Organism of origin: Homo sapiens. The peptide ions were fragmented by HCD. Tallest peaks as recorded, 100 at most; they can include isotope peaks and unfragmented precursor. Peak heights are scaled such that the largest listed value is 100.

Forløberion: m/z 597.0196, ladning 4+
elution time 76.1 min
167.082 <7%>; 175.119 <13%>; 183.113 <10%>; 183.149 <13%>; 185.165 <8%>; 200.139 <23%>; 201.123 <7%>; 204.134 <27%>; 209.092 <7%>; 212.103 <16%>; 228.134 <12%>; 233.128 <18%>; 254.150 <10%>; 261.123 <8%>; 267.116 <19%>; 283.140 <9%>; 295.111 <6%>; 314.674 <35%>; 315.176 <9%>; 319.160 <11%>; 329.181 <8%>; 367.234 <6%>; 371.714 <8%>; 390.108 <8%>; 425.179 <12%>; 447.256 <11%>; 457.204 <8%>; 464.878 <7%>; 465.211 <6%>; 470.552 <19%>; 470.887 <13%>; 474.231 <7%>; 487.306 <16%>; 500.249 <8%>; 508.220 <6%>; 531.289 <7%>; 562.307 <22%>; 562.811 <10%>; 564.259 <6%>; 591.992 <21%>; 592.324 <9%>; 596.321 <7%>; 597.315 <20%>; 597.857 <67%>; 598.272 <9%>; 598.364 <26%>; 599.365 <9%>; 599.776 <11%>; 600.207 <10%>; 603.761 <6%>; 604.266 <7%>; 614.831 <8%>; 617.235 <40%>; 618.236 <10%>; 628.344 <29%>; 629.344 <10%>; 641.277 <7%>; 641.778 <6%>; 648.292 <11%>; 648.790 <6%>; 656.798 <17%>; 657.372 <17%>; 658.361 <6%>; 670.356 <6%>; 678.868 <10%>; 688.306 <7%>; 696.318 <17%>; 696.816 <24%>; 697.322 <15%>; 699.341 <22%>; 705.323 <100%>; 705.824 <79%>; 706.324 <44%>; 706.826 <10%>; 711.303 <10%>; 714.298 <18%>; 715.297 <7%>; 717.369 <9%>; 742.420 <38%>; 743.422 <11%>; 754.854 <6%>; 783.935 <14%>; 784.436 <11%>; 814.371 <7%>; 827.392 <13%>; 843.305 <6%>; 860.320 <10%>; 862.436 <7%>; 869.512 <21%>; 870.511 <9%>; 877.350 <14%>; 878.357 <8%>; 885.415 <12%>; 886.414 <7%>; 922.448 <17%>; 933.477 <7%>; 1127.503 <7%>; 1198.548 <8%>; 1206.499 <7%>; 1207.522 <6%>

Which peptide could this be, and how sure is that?
NLDNC[Carbamidomethyl]PYVPNANQADHDKDGK
Match confidence: high
Competing matches: n/a

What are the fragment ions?
204.13 y2
319.16 y3
447.26 y4
699.34 y6
814.37 y7
1127.50 y10
564.26 y10++
1198.55 y11
599.78 y11++
656.80 y12++
705.32 y13++
470.55 y13+++
754.85 y14++
228.13 b2
457.20 b4
617.24 b5
877.35 b7
696.32 y13-H2O++
696.82 y13-NH3++
827.39 y15-H2O++
600.21 b5-NH3
860.32 b7-NH3
200.14 a2
212.10 internal-PN
233.13 internal-PY-CO
261.12 internal-PY
283.14 internal-PNA
390.11 internal-DNC[Carbamidomethyl]
470.89 y13+++ iso1
618.24 b5 iso1
697.32 y13-NH3++ iso1
705.82 y13++ iso1
706.32 y13++ iso2
706.83 y13++ iso3
878.36 b7 iso1